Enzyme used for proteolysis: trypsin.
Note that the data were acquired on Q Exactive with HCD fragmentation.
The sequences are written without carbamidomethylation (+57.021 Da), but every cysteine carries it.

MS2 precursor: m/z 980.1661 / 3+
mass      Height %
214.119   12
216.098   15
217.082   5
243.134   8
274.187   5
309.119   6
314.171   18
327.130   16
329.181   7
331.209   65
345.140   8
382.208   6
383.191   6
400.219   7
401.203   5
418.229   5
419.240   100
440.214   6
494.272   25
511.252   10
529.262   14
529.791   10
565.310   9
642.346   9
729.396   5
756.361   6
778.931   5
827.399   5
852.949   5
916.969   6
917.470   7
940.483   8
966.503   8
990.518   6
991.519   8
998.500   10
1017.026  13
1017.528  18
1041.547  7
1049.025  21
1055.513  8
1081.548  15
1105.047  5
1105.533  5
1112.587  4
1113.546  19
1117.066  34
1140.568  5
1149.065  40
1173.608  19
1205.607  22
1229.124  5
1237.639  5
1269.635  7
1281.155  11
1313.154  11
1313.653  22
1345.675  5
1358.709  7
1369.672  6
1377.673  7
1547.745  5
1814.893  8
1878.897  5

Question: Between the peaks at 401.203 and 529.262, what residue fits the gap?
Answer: The step is 128.059; glutamine (Q) has residue mass 128.059 and matches it.

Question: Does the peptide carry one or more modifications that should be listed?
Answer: Yes, it has oxidation on M12.

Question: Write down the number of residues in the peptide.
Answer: The peptide has 26 residues.

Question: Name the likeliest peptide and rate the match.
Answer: {"ALESQLAETYEM[Oxidation]VSQIAPASIRDPFR": "99%"}

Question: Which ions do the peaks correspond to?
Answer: [(216.098, "internal SQ"), (217.082, "internal ES"), (243.134, "internal LE"), (314.171, "b3"), (327.130, "internal ESQ-H2O"), (329.181, "internal SQL"), (345.140, "internal ESQ"), (383.191, "b4-H2O"), (400.219, "internal SQLA"), (401.203, "b4"), (419.240, "y3"), (511.252, "b5-H2O"), (529.262, "b5"), (529.791, "y9^2"), (565.310, "y10^2"), (642.346, "b6"), (729.396, "y13^2"), (778.931, "y14^2"), (916.969, "y16^2"), (917.470, "y16^2 13C"), (966.503, "y17-CH4SO^2"), (998.500, "y17^2"), (1017.026, "y18-CH4SO^2"), (1017.528, "y18-CH4SO^2 13C"), (1041.547, "y9-NH3"), (1049.025, "y18^2"), (1081.548, "y19-CH4SO^2"), (1112.587, "y10-NH3"), (1113.546, "y19^2"), (1117.066, "y20-CH4SO^2"), (1149.065, "y20^2"), (1173.608, "y21-CH4SO^2"), (1205.607, "y21^2"), (1237.639, "y22-CH4SO^2"), (1269.635, "y22^2"), (1281.155, "y23-CH4SO^2"), (1313.154, "y23^2"), (1313.653, "y23^2 13C"), (1345.675, "y24-CH4SO^2"), (1377.673, "y24^2")]

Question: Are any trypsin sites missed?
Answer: After R22; 1 in total.

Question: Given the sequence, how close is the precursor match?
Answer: The deviation from the calculated m/z of 980.1587 is +7.6 ppm.